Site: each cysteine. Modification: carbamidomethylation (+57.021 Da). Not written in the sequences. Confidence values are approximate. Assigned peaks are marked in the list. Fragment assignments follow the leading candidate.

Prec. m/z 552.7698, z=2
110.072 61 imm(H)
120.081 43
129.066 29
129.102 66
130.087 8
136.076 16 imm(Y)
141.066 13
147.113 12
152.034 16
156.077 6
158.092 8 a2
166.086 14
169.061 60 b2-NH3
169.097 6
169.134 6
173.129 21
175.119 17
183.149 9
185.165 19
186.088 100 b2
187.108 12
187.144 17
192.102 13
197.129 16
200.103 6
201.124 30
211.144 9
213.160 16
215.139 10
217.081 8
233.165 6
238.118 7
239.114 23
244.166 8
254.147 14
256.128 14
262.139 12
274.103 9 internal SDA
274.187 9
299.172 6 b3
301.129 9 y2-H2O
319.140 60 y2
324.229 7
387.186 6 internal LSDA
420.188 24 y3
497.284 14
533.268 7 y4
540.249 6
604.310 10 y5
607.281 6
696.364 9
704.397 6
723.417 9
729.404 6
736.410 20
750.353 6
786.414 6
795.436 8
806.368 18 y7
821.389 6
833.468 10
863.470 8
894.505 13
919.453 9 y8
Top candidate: GQLSDALTHY - very high
Modified residues: none; Share of listed intensity explained: 38%; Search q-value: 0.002; Precursor neutral mass: 1103.525 Da

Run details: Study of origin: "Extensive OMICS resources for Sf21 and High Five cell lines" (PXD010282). The study's record names Spodoptera frugiperda and Trichoplusia ni. Sample conditions: strain: Sf21; material: cells; extract: tryptic peptides, high pH reversed-phase prefractionated; method: MaxQuant Andromeda peak list, HCD FTMS. Enzymatic digestion was performed using trypsin. Where isotope peaks gave a fragment's charge, it was converted to its singly charged m/z.